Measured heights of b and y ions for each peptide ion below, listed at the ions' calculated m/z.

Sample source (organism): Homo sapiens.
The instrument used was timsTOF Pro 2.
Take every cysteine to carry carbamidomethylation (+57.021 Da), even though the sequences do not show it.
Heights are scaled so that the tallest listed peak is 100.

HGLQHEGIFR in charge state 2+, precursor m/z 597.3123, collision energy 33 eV
436.230 64 b4
492.293 67 y4
621.336 9 y5
702.332 39 b6
758.394 100 y6
886.453 57 y7
999.537 63 y8
1019.506 59 b9
1056.558 5 y9

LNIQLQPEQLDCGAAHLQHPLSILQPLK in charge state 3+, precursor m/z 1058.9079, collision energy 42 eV
228.134 84 b2
341.218 53 b3
357.250 52 y3
456.300 72 y8²⁺
469.277 60 b4
582.361 90 b5
710.420 73 b6
762.456 77 y13²⁺
797.975 82 y14²⁺
999.533 71 y18²⁺
1008.645 38 y9
1184.626 39 y21²⁺
1233.152 51 y22²⁺
1289.166 100 b23²⁺
1297.181 36 y23²⁺
1353.723 39 y24²⁺
1452.715 54 b12

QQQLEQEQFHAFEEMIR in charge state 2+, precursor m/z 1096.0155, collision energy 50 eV
498.267 100 b4
548.286 65 y4
677.329 69 y5
884.411 84 b7
895.434 88 y7
1179.562 20 y9
1307.620 53 y10

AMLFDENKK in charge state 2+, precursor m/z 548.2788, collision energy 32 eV
389.251 100 y3
518.293 52 y4
633.320 73 y5
780.389 74 y6
893.473 66 y7

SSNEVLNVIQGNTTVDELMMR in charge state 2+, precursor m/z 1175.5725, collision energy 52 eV
306.159 28 y2
418.157 27 b4
437.200 13 y3
517.225 100 b5
550.284 34 y4
630.309 25 b6
679.327 23 y5
744.352 35 b7
794.354 25 y6
843.421 35 b8
893.422 13 y7
956.505 38 b9
994.470 17 y8
1095.517 25 y9
1141.585 24 b11
1209.560 7 y10
1255.628 10 b12
1266.582 16 y11
1394.640 30 y12
1507.724 17 y13
1606.793 23 y14

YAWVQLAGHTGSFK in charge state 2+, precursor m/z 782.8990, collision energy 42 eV
539.282 81 y5
733.363 46 y7
804.400 100 y8
917.484 63 y9
1045.542 51 y10
1144.611 98 y11

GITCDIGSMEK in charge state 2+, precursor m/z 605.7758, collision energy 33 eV
407.196 50 y3
494.228 77 y4
551.249 60 y5
664.333 66 y6
779.360 100 y7
939.391 76 y8
1040.439 49 y9

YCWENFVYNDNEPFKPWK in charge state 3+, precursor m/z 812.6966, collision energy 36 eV
324.101 77 b2
333.192 73 y2
430.245 90 y3
705.408 77 y5
719.344 88 y11²⁺
753.266 59 b5
768.878 100 y12²⁺
802.461 69 y6
899.433 67 y14²⁺
931.504 58 y7
963.955 73 y15²⁺
999.403 43 b7
1056.994 83 y16²⁺
1276.509 8 b9

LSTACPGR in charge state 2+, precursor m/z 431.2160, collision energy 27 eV
232.140 100 y2
329.193 96 y3
489.224 80 y4
560.261 99 y5
661.309 76 y6
748.341 52 y7

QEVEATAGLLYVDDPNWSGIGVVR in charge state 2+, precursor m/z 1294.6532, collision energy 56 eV
430.277 45 y4
486.219 73 b4
557.257 64 b5
600.383 96 y6
658.304 91 b6
687.415 100 y7
729.341 23 b7
786.363 61 b8
899.447 85 b9
1012.531 79 b10
1084.590 25 y10
1175.594 24 b11
1199.617 54 y11
1314.644 74 y12
1413.712 44 y13

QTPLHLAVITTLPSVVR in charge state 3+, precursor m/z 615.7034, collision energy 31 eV
335.716 55 y6²⁺
487.295 45 b9²⁺
537.819 70 b10²⁺
557.341 100 y5
577.309 30 b5
670.425 26 y6
690.393 23 b6
761.430 37 b7
771.472 12 y7
808.498 30 y15²⁺
860.499 17 b8
872.520 27 y8
973.583 33 b9
985.604 22 y9
1084.672 33 y10
1175.678 12 b11